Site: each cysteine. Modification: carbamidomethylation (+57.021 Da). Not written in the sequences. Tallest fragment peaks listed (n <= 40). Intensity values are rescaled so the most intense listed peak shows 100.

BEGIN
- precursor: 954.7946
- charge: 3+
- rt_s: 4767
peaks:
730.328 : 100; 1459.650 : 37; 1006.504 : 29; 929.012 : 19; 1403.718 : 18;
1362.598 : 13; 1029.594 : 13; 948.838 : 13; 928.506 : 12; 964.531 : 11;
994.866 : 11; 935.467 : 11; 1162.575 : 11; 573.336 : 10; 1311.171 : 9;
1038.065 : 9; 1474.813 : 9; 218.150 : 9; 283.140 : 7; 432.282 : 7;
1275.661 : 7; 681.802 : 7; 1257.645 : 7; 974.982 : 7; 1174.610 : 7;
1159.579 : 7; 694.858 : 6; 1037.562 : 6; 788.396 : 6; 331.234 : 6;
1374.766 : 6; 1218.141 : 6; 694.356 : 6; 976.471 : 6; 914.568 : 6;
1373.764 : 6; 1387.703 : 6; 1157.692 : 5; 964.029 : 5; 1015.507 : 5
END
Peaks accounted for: y5+ = 573.336 | y9+ = 976.471 | y12+ = 1362.598 | y12++ = 681.802 | y13+ = 1459.650 | y13++ = 730.328 | b10+ = 1015.507 | b11+ = 1162.575 | b12+ = 1275.661 | b13+ = 1403.718 | b12-H2O+ = 1257.645
Top candidate: GTQLGDKLDSFIQPPECSSNDGVELR
Reliability: good, 90%
Mods: only the fixed ones
Formula: C120H192N34O45S
Calculated mass: 2861.3502 Da
Error: +4.1 ppm
Share of listed intensity explained: 46%
Bond coverage: 7 of 25
Observed mass: 2861.362 Da
Order not fixed by the main ion series: G1-S10, P15-C17, S18-D21, G22-R26
Apparently also in the isolation window: KLGESCLFAPANVTSEKDVQAALTLAK, charge 3, m/z 954.51; its peaks: y2+ = 218.150 | y3+ = 331.234 | y4+ = 432.282 | b7+ = 788.396 | y9+ = 914.568 | b8+ = 935.467 | b9+ = 1006.504 | y10+ = 1029.594 | y11+ = 1157.692 | y13+ = 1373.764 | b13+ = 1387.703 | y14+ = 1474.813

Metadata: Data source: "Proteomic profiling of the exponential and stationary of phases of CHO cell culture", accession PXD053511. The sample was taken from Cricetulus griseus. Enzymatic digestion was performed using trypsin. Which instrument and fragmentation? Orbitrap Eclipse and HCD.